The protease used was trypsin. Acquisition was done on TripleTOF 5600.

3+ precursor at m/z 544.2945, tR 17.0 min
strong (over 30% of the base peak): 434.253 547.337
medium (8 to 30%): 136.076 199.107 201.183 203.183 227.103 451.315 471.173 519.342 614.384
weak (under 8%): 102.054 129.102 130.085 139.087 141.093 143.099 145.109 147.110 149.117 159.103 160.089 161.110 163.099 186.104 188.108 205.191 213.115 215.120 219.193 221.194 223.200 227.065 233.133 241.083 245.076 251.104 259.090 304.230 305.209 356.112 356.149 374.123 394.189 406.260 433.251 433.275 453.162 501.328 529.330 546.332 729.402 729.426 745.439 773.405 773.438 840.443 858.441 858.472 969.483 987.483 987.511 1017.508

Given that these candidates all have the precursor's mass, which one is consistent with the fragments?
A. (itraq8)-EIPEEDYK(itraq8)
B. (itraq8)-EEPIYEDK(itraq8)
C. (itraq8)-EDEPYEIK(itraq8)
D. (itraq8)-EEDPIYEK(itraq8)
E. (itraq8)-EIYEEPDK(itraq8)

The answer is A, (itraq8)-EIPEEDYK(itraq8).

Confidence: 99%
Ions assigned: 451.315 is y(1) | 614.384 is y(2) | 729.402 is y(3) | 858.441 is y(4) | 987.483 is y(5) | 434.253 is b(1) | 547.337 is b(2) | 773.438 is b(4) | 1017.508 is b(6) | 840.443 is y(4)-H2O | 969.483 is y(5)-H2O | 529.330 is b(2)-H2O | 406.260 is a(1) | 519.342 is a(2) | 745.439 is a(4) | 199.107 is int PE-CO | 227.065 is int ED-H2O | 227.103 is int PE | 241.083 is int EE-H2O | 245.076 is int ED | 259.090 is int EE | 471.173 is int PEED | 102.054 is imm(E) | 136.076 is imm(Y) | 305.209 is tag ion